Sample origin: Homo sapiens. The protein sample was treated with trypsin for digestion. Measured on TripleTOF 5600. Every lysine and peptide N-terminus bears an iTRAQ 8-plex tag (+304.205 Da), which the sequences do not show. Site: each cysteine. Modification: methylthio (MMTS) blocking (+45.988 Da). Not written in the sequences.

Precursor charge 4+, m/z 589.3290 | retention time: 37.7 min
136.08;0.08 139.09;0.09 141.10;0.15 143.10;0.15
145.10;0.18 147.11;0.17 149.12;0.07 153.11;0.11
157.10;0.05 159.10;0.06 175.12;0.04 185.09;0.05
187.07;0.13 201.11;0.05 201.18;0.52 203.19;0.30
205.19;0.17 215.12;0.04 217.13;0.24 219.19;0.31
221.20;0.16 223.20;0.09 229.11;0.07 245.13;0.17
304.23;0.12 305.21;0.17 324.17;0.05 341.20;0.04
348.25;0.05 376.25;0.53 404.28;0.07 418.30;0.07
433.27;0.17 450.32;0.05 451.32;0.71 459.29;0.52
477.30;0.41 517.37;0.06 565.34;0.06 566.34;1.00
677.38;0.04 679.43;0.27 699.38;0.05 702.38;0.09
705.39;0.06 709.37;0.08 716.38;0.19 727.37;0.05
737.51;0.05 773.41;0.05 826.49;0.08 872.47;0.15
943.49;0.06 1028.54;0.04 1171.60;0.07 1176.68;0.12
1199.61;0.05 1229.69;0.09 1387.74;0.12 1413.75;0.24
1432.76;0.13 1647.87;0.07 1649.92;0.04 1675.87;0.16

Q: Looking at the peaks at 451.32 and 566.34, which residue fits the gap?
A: The interval measures 115.02 and matches aspartate (D), residue mass 115.03.

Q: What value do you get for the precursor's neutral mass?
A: With 1.00728 as the proton mass, (m/z − 1.00728) × 4 = 2353.287 Da.

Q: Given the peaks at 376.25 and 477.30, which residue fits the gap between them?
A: Gap of 101.05 observed, consistent with residue mass 101.05 for threonine (T).

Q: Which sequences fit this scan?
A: {"ATPMPSRPSTTPFIDK": "99%"}

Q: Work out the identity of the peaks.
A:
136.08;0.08[?] 139.09;0.09[?] 141.10;0.15[?] 143.10;0.15[?]
145.10;0.18[?] 147.11;0.17[?] 149.12;0.07[?] 153.11;0.11[?]
157.10;0.05[?] 159.10;0.06[?] 175.12;0.04[?] 185.09;0.05[?]
187.07;0.13[?] 201.11;0.05[?] 201.18;0.52[?] 203.19;0.30[?]
205.19;0.17[?] 215.12;0.04[?] 217.13;0.24[?] 219.19;0.31[?]
221.20;0.16[?] 223.20;0.09[?] 229.11;0.07[?] 245.13;0.17[?]
304.23;0.12[?] 305.21;0.17[whole tag] 324.17;0.05[?] 341.20;0.04[?]
348.25;0.05[a1] 376.25;0.53[b1] 404.28;0.07[?] 418.30;0.07[?]
433.27;0.17[?] 450.32;0.05[?] 451.32;0.71[y1] 459.29;0.52[b2-H2O]
477.30;0.41[b2] 517.37;0.06[?] 565.34;0.06[?] 566.34;1.00[y2]
677.38;0.04[?] 679.43;0.27[y3] 699.38;0.05[?] 702.38;0.09[?]
705.39;0.06[b4] 709.37;0.08[?] 716.38;0.19[b11 2+] 727.37;0.05[?]
737.51;0.05[?] 773.41;0.05[?] 826.49;0.08[y4] 872.47;0.15[?]
943.49;0.06[b15-H2O 2+] 1028.54;0.04[b7-NH3] 1171.60;0.07[?] 1176.68;0.12[?]
1199.61;0.05[?] 1229.69;0.09[?] 1387.74;0.12[?] 1413.75;0.24[b11-H2O]
1432.76;0.13[?] 1647.87;0.07[a13] 1649.92;0.04[y12] 1675.87;0.16[b13]

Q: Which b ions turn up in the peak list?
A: b1, b2, b4, b11 and b13.

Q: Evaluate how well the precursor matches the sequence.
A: -2.4 ppm, based on a calculated m/z of 589.3304.